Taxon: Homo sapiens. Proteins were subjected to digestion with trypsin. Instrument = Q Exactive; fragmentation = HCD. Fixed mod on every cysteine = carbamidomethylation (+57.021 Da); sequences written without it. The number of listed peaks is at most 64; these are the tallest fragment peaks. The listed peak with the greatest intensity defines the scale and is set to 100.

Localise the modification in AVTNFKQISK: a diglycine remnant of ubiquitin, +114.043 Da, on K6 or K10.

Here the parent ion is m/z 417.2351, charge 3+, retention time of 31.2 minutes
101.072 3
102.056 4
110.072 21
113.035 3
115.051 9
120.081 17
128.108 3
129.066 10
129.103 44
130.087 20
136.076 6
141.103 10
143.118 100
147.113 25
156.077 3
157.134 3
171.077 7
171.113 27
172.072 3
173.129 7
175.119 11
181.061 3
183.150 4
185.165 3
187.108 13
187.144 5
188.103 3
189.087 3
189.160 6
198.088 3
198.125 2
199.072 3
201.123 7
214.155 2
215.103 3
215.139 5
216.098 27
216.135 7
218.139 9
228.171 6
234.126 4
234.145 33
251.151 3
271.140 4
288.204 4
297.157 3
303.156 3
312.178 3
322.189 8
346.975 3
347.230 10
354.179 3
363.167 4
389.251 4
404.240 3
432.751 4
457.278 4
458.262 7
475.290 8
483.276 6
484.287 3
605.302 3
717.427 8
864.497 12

Result: site K6, AVTNFK[+114.0429]QISK. The site that agrees with y1 at 147.113, y2 at 234.145 and y3 at 347.230 is K6 and not K10.

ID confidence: 99%
Fragment ions: Q immonium = 101.072, F immonium = 120.081, y1-18 = 129.103, y1-17 = 130.087, a2 = 143.118, y1 = 147.113, b2 = 171.113, internal VT-28 = 173.129, internal TN-28 = 188.103, internal TN-18 = 198.088, internal VT = 201.123, internal TN = 216.098, y2-18 = 216.135, y2 = 234.145, y3 = 347.230, internal TNF = 363.167, y6(2+) = 432.751, y4-18 = 457.278, y4-17 = 458.262, y4 = 475.290, internal K[+114.0429]QI = 484.287, internal TNFK[+114.0429] = 605.302, y5 = 717.427, y6 = 864.497